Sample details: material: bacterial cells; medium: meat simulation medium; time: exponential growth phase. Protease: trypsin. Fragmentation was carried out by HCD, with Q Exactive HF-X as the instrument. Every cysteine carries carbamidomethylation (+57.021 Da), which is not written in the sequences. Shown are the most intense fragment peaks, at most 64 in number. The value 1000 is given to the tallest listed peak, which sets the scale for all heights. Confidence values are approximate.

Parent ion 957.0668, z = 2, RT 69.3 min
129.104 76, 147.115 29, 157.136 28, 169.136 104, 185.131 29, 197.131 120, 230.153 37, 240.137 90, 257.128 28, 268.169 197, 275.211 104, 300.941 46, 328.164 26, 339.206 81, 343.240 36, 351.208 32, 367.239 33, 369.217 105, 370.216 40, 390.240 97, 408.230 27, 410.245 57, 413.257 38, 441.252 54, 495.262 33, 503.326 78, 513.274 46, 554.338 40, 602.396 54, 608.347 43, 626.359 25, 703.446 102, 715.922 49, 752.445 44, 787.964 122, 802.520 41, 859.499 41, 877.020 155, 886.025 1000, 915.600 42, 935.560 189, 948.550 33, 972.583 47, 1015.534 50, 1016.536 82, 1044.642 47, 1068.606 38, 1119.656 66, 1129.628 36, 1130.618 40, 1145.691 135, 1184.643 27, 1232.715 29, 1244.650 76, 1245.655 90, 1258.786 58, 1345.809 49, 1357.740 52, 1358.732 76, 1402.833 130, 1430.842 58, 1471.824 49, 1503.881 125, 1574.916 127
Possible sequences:
#1 [+43.0058]-VPVATGSLTELVTVLDKK - 0.85
#2 none of these - 0.15
Modified residues: carbamylation on the N-terminus | Chemical formula: C85H149N21O28 | Intensity explained: 67% | Bonds covered: 17 of 17 | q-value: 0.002 | Observed mass: 1912.119 Da
What each peak is:
* 886.025 = y17++
* 268.169 = int(PVA)
* 877.020 = y17-H2O++
* 1145.691 = y10
* 1402.833 = y13
* 1574.916 = y15
* 1503.881 = y14
* 787.964 = y15++
* 197.131 = int(PV)
* 369.217 = int(PVAT)
* 275.211 = y2
* 169.136 = int(PV-CO)
* 703.446 = y6
* 390.240 = y3
* 240.137 = b2
* 339.206 = b3
* 503.326 = y4
* 129.104 = y1-H2O
* 1258.786 = y11
* 410.245 = b4
* 602.396 = y5
* 1345.809 = y12
* 1044.642 = y9
* 513.274 = int(PVATGS)
* 752.445 = y14++
* 915.600 = y8
* 802.520 = y7
* 948.550 = parent-NH3++
* 147.115 = y1